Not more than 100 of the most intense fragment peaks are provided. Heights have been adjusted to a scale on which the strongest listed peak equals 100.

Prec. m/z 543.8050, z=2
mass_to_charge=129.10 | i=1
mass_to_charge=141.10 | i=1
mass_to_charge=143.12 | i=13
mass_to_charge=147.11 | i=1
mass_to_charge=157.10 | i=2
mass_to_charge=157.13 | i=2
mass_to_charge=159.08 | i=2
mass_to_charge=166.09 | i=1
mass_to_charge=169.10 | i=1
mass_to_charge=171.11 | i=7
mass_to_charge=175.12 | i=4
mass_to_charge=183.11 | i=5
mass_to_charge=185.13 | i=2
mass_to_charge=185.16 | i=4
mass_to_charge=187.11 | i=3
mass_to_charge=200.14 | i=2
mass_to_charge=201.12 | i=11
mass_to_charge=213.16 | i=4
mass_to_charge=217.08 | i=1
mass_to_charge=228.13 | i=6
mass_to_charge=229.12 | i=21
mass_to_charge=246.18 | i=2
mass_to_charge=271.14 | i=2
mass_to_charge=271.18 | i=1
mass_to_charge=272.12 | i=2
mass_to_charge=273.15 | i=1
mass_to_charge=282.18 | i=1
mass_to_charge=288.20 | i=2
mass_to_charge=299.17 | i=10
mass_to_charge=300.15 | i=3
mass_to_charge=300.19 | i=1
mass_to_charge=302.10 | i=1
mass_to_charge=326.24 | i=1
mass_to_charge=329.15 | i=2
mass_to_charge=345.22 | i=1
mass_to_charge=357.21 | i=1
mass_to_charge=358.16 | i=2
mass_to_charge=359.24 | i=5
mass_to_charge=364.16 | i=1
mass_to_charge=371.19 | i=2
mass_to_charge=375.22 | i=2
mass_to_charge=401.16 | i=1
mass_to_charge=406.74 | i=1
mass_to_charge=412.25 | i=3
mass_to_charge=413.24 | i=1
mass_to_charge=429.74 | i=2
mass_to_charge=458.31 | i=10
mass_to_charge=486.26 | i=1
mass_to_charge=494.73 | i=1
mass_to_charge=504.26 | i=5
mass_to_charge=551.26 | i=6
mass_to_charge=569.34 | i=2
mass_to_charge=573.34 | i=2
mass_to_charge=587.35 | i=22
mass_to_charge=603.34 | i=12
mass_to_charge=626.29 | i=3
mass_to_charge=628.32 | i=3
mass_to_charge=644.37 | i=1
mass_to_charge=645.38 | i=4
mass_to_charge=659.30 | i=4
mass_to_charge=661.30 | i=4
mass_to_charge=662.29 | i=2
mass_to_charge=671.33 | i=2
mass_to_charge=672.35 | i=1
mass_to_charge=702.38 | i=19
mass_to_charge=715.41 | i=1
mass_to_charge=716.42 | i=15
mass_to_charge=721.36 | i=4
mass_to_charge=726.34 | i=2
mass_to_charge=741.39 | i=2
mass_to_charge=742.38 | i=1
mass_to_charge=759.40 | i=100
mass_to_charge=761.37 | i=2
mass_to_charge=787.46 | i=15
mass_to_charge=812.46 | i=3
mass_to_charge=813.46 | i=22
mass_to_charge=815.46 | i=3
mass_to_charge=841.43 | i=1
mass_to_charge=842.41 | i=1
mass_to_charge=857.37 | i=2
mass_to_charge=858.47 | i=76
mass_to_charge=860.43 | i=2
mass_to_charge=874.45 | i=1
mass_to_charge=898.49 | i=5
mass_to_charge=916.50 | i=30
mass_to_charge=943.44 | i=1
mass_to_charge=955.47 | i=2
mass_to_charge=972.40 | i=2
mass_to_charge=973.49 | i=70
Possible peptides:
  AVEAIVEEVK (prob. 99%)
Modifications: none
Formula: C48H83N11O17
Calculated monoisotopic mass: 1085.5968 Da
Share of listed intensity explained: 19%
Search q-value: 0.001
Species: Schaalia odontolytica
Measured neutral mass: 1085.595 Da
Stretches of unproven order: A1-V2
Ions assigned: {"y1-H2O": 129.10, "a2": 143.12, "y1": 147.11, "b2": 171.11, "y2": 246.18, "b3": 300.15, "y3-H2O": 357.21, "b4": 371.19, "y3": 375.22, "y4-H2O": 486.26, "y4": 504.26, "y5": 603.34, "y6": 716.42, "y7": 787.46, "b8": 841.43, "y8-H2O": 898.49, "y8": 916.50}

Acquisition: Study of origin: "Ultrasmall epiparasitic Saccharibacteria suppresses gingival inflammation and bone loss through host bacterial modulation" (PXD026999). Sample origin: Schaalia odontolytica. Experimental condition: material: cell wall; medium: brain heart infusion (BHI) broth; time: 24 h growth; extract: mutanolysin-released cell wall proteins. Proteins were digested with trypsin. Run on Orbitrap Fusion.